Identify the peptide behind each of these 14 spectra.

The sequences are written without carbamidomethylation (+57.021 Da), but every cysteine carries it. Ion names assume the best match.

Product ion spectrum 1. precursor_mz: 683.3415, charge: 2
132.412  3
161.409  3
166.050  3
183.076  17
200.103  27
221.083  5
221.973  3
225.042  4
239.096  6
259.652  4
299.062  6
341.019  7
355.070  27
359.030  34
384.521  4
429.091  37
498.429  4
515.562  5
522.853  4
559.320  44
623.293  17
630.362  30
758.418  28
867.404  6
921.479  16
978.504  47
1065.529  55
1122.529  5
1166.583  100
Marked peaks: 1166.583 -> y11, 1065.529 -> y10, 978.504 -> y9, 559.320 -> y5, 630.362 -> y6, 758.418 -> y7, 200.103 -> b2, 183.076 -> b2-17, 921.479 -> y8
Plausible peptides: {"AQTSGYQAPTSVR": "99%"}

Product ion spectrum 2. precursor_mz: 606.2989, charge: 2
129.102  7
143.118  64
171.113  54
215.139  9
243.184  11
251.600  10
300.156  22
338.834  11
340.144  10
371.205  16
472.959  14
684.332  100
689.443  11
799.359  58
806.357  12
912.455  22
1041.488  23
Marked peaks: 684.332 -> y6, 143.118 -> a2, 799.359 -> y7, 171.113 -> b2, 1041.488 -> y9, 300.156 -> b3, 371.205 -> y3, 129.102 -> y1-18
Plausible peptides: {"AVEIDPTDHSK": "99%"}

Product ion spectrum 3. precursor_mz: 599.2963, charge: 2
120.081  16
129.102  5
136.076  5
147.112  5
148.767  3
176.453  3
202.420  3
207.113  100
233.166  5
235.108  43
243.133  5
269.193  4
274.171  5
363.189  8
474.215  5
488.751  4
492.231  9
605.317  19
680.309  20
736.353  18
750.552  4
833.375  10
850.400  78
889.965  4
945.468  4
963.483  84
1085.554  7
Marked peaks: 207.113 -> a2, 963.483 -> y8, 850.400 -> y7, 235.108 -> b2, 605.317 -> y5, 736.353 -> y6, 120.081 -> F immonium, 833.375 -> y7-17, 492.231 -> y4, 363.189 -> y3, 474.215 -> y4-18, 129.102 -> y1-18, 147.112 -> y1, 243.133 -> internal LE, 945.468 -> y8-18
Plausible peptides: {"SFINMLESEK": "99%"}

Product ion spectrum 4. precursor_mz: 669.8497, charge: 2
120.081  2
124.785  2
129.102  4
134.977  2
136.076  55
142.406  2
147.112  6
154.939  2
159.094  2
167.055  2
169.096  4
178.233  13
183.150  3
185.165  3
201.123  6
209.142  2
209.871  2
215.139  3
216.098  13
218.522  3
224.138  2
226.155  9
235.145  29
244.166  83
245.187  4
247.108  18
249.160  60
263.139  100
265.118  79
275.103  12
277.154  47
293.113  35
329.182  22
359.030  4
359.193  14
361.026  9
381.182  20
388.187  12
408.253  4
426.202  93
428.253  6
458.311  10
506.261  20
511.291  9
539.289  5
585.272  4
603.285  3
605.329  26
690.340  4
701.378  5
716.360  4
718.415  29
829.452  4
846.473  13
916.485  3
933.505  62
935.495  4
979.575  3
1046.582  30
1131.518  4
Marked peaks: 244.166 -> y2, 265.118 -> a2, 933.505 -> y8, 249.160 -> internal YI-28, 136.076 -> Y immonium, 277.154 -> internal YI, 293.113 -> b2, 1046.582 -> y9, 718.415 -> y6, 605.329 -> y5, 329.182 -> internal ISQ, 506.261 -> y4, 359.193 -> y3, 216.098 -> internal SQ, 846.473 -> y7, 275.103 -> b2-18, 388.187 -> b3-18, 226.155 -> y2-18, 428.253 -> internal SQLV, 201.123 -> internal IS, 147.112 -> y1, 829.452 -> y7-17, 716.360 -> b6-18, 129.102 -> y1-18, 916.485 -> y8-17, 120.081 -> F immonium
Plausible peptides: {"EYISQLVFDPK": "99%"}

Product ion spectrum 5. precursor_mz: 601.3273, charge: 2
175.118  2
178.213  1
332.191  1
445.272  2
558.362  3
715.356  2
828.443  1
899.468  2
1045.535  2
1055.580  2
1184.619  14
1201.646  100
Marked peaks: 1201.646 -> precursor, 1045.535 -> y9, 899.468 -> b8, 715.356 -> b6, 175.118 -> y1, 828.443 -> b7
Plausible peptides: {"RMELANLAQR": "90%"}

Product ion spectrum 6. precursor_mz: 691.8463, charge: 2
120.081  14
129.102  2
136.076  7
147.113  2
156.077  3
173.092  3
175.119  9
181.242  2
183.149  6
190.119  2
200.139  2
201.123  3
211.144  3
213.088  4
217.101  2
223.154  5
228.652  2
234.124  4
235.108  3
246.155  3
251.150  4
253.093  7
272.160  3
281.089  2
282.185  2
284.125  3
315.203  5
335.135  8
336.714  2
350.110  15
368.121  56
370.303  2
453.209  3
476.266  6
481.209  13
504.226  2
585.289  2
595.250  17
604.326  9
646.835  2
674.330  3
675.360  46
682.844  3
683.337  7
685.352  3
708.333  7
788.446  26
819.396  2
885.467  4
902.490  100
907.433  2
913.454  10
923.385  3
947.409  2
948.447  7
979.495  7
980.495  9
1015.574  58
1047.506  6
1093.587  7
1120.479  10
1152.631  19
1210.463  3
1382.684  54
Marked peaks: 902.490 -> y8, 1015.574 -> y9, 368.121 -> b3, 1382.684 -> precursor, 675.360 -> y6, 788.446 -> y7, 1152.631 -> y10, 595.250 -> b5, 350.110 -> b3-18, 481.209 -> b4, 175.119 -> y1, 604.326 -> y5, 253.093 -> internal DH, 708.333 -> b6, 683.337 -> precursor-17^2+, 476.266 -> y4, 223.154 -> internal HL-28, 251.150 -> internal HL, 885.467 -> y8-17, 453.209 -> a4, 246.155 -> y2, 682.844 -> precursor-18^2+, 907.433 -> b8
Plausible peptides: {"DDHLNIAQMVAR": "99%"}

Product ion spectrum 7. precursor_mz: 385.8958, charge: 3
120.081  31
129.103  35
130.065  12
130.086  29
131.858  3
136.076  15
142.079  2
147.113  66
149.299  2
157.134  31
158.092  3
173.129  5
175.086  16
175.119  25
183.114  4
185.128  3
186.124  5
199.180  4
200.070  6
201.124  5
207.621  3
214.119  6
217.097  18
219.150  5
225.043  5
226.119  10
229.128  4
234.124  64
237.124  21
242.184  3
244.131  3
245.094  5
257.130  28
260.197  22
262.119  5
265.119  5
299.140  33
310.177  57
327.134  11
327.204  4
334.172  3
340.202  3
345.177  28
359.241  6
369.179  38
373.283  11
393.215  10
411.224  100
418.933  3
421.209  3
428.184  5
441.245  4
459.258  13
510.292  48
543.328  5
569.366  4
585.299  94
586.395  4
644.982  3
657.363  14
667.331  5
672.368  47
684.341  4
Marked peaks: 147.113 -> y1, 129.103 -> y1-18, 130.086 -> y1-17, 345.177 -> b3, 260.197 -> y2, 373.283 -> y3, 226.119 -> b2-18, 569.366 -> y5-17, 684.341 -> b6, 586.395 -> y5, 244.131 -> b2
Plausible peptides: {"KDTPQNVILK": "99%"}

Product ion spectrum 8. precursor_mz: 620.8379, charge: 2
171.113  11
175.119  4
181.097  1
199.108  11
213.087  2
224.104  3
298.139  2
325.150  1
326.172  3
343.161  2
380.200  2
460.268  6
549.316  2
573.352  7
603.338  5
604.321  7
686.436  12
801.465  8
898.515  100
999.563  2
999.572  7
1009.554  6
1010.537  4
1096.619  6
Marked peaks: 898.515 -> y7, 686.436 -> y5, 199.108 -> internal PT, 171.113 -> internal PT-28, 801.465 -> y6, 573.352 -> y4, 1096.619 -> y9, 460.268 -> y3, 175.119 -> y1, 326.172 -> internal PDI, 224.104 -> b3-18, 213.087 -> internal PD, 999.563 -> y8, 343.161 -> b4, 181.097 -> internal PT-18, 325.150 -> b4-18
Plausible peptides: {"GSPTPDIIWVR": "99%"}

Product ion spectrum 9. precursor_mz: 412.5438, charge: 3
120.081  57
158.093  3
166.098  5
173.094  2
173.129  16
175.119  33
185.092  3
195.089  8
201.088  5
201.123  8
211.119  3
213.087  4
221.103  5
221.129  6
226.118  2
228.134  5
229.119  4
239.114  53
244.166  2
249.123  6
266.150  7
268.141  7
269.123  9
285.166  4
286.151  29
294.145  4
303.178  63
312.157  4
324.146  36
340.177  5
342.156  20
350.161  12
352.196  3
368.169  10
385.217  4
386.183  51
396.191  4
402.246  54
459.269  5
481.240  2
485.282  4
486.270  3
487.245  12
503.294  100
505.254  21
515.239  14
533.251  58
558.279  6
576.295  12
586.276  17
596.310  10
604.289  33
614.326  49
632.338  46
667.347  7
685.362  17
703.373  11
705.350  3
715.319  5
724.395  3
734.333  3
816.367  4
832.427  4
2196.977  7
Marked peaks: 503.294 -> y4, 303.178 -> y2, 533.251 -> b4, 120.081 -> F immonium, 402.246 -> y3, 239.114 -> b2, 386.183 -> b3, 614.326 -> y5-18, 632.338 -> y5, 175.119 -> y1, 604.289 -> b5, 286.151 -> y2-17, 505.254 -> a4, 685.362 -> y6-18, 586.276 -> b5-18, 173.129 -> internal TV-28, 515.239 -> b4-18, 576.295 -> a5, 703.373 -> y6, 368.169 -> b3-18, 201.123 -> internal TV, 249.123 -> internal TF, 221.129 -> internal TF-28, 221.103 -> b2-18, 715.319 -> b6-18, 201.088 -> internal AE, 228.134 -> internal VQ, 816.367 -> b7-18, 385.217 -> y3-17, 285.166 -> y2-18, 396.191 -> internal TFF, 832.427 -> y7-18, 485.282 -> y4-18, 211.119 -> a2, 158.093 -> y1-17, 486.270 -> y4-17, 173.094 -> internal AE-28
Plausible peptides: {"HTFFAETVQR": "99%"}

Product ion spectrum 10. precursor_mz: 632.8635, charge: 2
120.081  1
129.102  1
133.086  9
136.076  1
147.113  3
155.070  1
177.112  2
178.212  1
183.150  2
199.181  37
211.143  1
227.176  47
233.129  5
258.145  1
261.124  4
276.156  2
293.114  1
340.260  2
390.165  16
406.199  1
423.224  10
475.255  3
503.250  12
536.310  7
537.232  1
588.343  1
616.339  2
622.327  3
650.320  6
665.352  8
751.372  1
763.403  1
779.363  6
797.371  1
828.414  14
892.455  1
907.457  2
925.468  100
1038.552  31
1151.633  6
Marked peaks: 925.468 -> y7, 227.176 -> b2, 199.181 -> a2, 1038.552 -> y8, 390.165 -> internal PYE, 828.414 -> y6, 503.250 -> internal LPYE, 423.224 -> y3, 665.352 -> y5, 536.310 -> y4, 779.363 -> internal PYEIFE, 650.320 -> internal PYEIF, 1151.633 -> y9, 233.129 -> internal PY-28, 261.124 -> internal PY, 147.113 -> y1, 276.156 -> y2, 340.260 -> b3, 907.457 -> y7-18, 183.150 -> internal LP-28, 406.199 -> y3-17, 120.081 -> F immonium, 258.145 -> y2-18, 293.114 -> internal YE, 211.143 -> internal LP, 129.102 -> y1-18, 136.076 -> Y immonium
Plausible peptides: {"ILLPYEIFEK": "99%"}

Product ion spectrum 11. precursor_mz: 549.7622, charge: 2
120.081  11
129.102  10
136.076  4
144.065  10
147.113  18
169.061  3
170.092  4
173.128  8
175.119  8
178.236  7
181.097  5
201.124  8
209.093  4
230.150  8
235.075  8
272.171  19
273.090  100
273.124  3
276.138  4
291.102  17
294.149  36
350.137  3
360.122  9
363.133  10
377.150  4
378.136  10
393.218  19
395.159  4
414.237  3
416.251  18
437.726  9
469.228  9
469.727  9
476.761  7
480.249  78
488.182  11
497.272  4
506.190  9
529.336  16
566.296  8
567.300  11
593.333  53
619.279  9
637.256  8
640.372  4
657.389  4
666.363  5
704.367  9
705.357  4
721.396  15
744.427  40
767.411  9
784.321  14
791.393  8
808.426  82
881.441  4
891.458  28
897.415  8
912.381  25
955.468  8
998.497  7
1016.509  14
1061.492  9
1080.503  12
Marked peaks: 273.090 -> b2-18, 808.426 -> y7, 480.249 -> y4, 593.333 -> y5, 744.427 -> y7-64, 294.149 -> y2, 891.458 -> y8-64, 393.218 -> y3, 416.251 -> y4-64, 147.113 -> y1, 291.102 -> b2, 529.336 -> y5-64, 721.396 -> y6, 488.182 -> b4-18, 129.102 -> y1-18, 378.136 -> b3, 144.065 -> b1, 363.133 -> internal M(+15.99)SQ, 506.190 -> b4, 469.727 -> y8-17^2+, 360.122 -> b3-18, 619.279 -> b5, 704.367 -> y6-17, 469.228 -> y8-18^2+, 173.128 -> internal LS-28, 791.393 -> y7-17, 230.150 -> y2-64, 235.075 -> internal M(+15.99)S, 955.468 -> y8, 201.124 -> internal LS, 276.138 -> y2-18, 350.137 -> a3
Plausible peptides: {"(+42.01)-TM(+15.99)SQLSVM(+15.99)K": "99%"}

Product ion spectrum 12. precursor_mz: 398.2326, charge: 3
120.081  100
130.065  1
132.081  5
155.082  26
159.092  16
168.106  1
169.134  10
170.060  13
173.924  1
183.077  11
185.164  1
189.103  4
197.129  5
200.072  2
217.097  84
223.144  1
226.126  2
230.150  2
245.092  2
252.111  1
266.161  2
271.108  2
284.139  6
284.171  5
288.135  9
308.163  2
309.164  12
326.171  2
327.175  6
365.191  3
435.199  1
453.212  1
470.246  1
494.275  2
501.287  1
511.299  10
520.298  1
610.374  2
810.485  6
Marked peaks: 159.092 -> W immonium, 511.299 -> y4, 810.485 -> y7, 284.139 -> b2, 284.171 -> y2, 610.374 -> y5, 494.275 -> y4-17, 266.161 -> y2-18, 470.246 -> b4
Plausible peptides: {"WPVSLVLNHK": "90%"}

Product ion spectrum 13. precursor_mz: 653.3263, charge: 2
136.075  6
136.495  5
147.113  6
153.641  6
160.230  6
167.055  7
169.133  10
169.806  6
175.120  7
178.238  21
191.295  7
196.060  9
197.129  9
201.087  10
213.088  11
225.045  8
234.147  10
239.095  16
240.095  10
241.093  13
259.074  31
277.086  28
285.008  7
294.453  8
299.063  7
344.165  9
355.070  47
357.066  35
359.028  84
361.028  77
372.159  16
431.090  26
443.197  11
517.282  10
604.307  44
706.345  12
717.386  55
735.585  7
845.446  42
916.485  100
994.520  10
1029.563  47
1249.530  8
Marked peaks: 916.485 -> y9, 717.386 -> y7, 1029.563 -> y10, 604.307 -> y6, 845.446 -> y8, 259.074 -> b2-18, 277.086 -> b2, 372.159 -> b3-18, 213.088 -> b2-64, 443.197 -> b4-18, 517.282 -> y5, 201.087 -> internal AE, 175.120 -> y1
Plausible peptides: {"EM(+15.99)IAQLSAEAAR": "99%"}

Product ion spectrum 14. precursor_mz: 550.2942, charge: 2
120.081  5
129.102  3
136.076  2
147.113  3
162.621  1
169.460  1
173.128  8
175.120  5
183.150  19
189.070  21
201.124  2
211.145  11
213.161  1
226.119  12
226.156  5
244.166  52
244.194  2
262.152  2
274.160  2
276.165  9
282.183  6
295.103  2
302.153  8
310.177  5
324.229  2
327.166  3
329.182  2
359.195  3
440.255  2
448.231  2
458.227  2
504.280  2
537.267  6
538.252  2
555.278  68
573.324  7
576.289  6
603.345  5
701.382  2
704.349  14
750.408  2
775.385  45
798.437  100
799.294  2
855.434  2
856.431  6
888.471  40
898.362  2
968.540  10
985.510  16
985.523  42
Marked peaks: 798.437 -> y7, 555.278 -> internal PQTLD, 244.166 -> y2, 189.070 -> b2, 968.540 -> y9, 302.153 -> b3, 573.324 -> y5, 856.431 -> b8, 226.156 -> y2-18, 327.166 -> internal PQT, 359.195 -> y3, 129.102 -> y1-18, 147.113 -> y1, 701.382 -> y6, 458.227 -> internal QTLD, 274.160 -> a3
Plausible peptides: {"MGIPQTLDPK": "99%"}

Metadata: The study covers Spodoptera frugiperda and Trichoplusia ni. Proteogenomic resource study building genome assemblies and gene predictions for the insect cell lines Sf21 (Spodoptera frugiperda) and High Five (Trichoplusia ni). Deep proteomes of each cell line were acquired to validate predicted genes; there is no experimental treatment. Digestion protease: trypsin. These are deconvoluted peaks, so an ion of higher charge, the precursor included, can appear at its 1+ m/z.